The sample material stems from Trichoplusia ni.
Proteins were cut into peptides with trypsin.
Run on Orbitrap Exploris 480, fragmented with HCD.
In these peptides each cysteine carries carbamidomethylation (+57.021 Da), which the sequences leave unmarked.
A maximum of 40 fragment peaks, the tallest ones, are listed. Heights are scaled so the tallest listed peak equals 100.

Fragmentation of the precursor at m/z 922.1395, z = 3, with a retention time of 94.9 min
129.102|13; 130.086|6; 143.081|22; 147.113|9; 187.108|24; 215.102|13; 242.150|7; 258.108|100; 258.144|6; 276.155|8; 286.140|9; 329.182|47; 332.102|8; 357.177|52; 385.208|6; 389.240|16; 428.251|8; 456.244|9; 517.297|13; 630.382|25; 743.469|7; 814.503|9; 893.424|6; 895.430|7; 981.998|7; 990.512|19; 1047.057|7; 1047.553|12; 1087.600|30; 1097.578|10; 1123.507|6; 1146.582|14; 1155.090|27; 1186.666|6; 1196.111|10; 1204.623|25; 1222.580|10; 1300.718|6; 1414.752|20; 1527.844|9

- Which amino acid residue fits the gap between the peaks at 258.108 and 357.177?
  Difference 99.069, in line with valine (V) (residue mass 99.068).

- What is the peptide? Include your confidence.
  AADVVDTISNNHINNVGSEAILQLEK, probability 0.99

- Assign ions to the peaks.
  129.102: y1-H2O | 130.086: y1-NH3 | 143.081: b2 | 147.113: y1 | 187.108: internal DV-CO | 215.102: internal DV | 242.150: internal LQ | 258.108: b3 | 258.144: y2-H2O | 276.155: y2 | 286.140: internal ADV | 329.182: a4 | 357.177: b4 | 385.208: internal ADVV | 389.240: y3 | 428.251: a5 | 456.244: b5 | 517.297: y4 | 630.382: y5 | 743.469: y6 | 814.503: y7 | 981.998: y18-NH3 2+ | 990.512: y18 2+ | 1047.057: y19 2+ | 1047.553: y19 2+ isotope | 1087.600: y10 | 1097.578: y20 2+ | 1146.582: y21-NH3 2+ | 1155.090: y21 2+ | 1186.666: y11 | 1196.111: y22-NH3 2+ | 1204.623: y22 2+ | 1300.718: y12 | 1414.752: y13 | 1527.844: y14

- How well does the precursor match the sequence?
  Calculated m/z: 922.1419; error: -2.6 ppm.